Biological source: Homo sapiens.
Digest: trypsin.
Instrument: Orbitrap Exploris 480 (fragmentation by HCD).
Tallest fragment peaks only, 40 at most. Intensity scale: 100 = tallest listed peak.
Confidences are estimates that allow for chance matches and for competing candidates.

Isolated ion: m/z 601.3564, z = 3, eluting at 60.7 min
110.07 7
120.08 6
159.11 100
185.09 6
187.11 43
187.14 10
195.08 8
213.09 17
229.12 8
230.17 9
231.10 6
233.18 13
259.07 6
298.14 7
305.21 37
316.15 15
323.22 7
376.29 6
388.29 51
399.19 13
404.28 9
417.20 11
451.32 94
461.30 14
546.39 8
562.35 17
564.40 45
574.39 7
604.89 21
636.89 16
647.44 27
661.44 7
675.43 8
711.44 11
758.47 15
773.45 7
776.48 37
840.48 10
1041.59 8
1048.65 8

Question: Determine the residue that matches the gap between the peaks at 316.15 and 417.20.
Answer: The residue matching the gap of 101.05 is threonine (T), residue mass 101.05.

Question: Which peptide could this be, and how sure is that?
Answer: SVETLK(+304.21)EM(+15.99)IK(+304.21) [99%]

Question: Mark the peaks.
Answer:
y1 451.32
y2 564.40
y3 711.44
y4 840.48
y5 2+ 636.89
b2 187.11
b3 316.15
b4 417.20
y2-H2O 546.39
y3-CH4SO 647.44
y4-CH4SO 776.48
y5-CH4SO 2+ 604.89
b3-H2O 298.14
b4-H2O 399.19
a2 159.11
internal-ET-H2O 213.09
internal-VE 229.12
internal-ET 231.10
internal-K(+304.21)E 562.35
internal-LK(+304.21)E 675.43
cleaved tag 305.21

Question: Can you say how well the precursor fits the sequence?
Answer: That is an error of -2.4 ppm, since the calculated m/z is 601.3578.

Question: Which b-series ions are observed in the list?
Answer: b2, b3 and b4.

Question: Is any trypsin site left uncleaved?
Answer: Number missed: 1, directly after K6.